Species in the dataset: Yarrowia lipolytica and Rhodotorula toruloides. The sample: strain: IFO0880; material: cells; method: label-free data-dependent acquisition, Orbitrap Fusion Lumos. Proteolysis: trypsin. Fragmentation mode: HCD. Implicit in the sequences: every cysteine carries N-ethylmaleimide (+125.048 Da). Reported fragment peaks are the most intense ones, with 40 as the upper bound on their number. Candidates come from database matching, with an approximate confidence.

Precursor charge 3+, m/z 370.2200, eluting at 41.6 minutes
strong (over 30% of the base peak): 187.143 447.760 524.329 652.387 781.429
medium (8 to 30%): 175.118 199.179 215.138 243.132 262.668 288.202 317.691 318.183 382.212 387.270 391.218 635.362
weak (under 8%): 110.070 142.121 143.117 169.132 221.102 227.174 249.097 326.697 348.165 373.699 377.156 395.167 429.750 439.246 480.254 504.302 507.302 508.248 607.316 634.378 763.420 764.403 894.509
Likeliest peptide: TLLEQHVLR, near certain, 99%
Molecular formula: C49H85N15O14 | Theoretical neutral mass: 1107.6400 Da | Precursor error: -1.7 ppm | Intensity explained: 88% | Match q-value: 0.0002 | Precursor neutral mass: 1107.638 Da | Residues the ladder does not order: none
Fragment annotation:
175.118  y1
288.202  y2
387.270  y3
524.329  y4
262.668  y4++
652.387  y5
326.697  y5++
781.429  y6
391.218  y6++
894.509  y7
447.760  y7++
504.302  y8++
215.138  b2
507.302  y4-NH3
635.362  y5-NH3
318.183  y5-NH3++
763.420  y6-H2O
764.403  y6-NH3
382.212  y6-H2O++
439.246  y7-NH3++
187.143  a2
199.179  internal LL-CO
227.174  internal LL
243.132  internal LE
377.156  internal EQH-H2O
395.167  internal EQH
508.248  internal LEQH
110.070  H immonium